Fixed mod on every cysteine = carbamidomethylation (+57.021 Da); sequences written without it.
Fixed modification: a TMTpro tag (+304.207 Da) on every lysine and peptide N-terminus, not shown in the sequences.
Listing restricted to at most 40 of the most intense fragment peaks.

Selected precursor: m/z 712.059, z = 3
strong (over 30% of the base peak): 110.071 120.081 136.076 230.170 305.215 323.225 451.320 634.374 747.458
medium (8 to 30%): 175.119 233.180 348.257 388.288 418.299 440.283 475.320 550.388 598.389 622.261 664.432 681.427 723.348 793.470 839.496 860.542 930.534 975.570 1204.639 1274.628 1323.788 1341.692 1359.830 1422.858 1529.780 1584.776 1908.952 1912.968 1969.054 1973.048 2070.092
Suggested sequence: LTDIIN[Deamidated]NDHENVK
ID confidence: probable
Theoretical neutral mass: 2133.1563 Da | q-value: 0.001 | Measured neutral mass: 2133.155 Da | Residues the ladder does not order: T2-D3, N7-D8
Explained peaks: 110.071 Imm-H, 305.215 whole tag, 418.299 b1, 451.320 y1, 550.388 y2, 634.374 b3, 664.432 y3, 747.458 b4, 793.470 y4, 860.542 b5, 930.534 y5, 975.570 b6, 1204.639 b8, 1274.628 y8, 1341.692 b9, 1584.776 b11

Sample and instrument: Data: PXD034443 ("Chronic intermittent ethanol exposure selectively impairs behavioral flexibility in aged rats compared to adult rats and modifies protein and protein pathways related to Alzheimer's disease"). The sample was taken from Rattus norvegicus. Conditions of this sample: material: hippocampus; time: aged (70 weeks old at start); tmt mix: ethanol gavage and water gavage rats; fraction: 20. Protein cleavage by trypsin. Instrument: Q Exactive HF.